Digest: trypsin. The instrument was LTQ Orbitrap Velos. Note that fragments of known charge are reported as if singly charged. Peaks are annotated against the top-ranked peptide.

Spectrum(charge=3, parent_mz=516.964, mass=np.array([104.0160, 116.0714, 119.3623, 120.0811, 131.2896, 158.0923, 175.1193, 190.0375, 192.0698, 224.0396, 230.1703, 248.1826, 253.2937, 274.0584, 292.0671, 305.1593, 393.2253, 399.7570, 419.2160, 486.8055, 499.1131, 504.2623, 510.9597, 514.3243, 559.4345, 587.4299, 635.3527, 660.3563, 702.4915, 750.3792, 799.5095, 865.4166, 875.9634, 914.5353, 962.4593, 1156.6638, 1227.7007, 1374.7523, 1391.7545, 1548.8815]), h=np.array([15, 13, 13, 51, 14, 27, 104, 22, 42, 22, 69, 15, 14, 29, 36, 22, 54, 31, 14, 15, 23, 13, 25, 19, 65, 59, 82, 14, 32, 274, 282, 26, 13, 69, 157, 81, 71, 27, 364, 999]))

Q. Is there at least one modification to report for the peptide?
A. Affirmative: a TMT 6/10/11-plex tag on the N-terminus, a TMT 6/10/11-plex tag on K1 and deamidation on N3.

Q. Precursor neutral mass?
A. 1547.870 Da, the result of (m/z minus 1.00728) times 3.

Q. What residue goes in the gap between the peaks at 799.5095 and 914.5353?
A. The interval measures 115.0258 and matches aspartate (D), residue mass 115.0269.

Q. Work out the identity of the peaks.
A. {"y1": 175.1193, "y3": 393.2253, "y5": 635.3527, "y6": 750.3792, "y8": 962.4593, "b1": 587.4299, "b3": 799.5095, "b4": 914.5353, "b6": 1156.6638, "b7": 1227.7007, "y1-NH3": 158.0923, "y2-NH3": 305.1593, "y4-H2O": 504.2623, "a1": 559.4345, "precursor-H2O 3+": 510.9597, "precursor": 1548.8815, "imm. F": 120.0811, "intact tag": 230.1703}

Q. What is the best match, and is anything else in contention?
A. [TMT6plex]-K[TMT6plex]PN[Deamidated]DLEAFR - 99%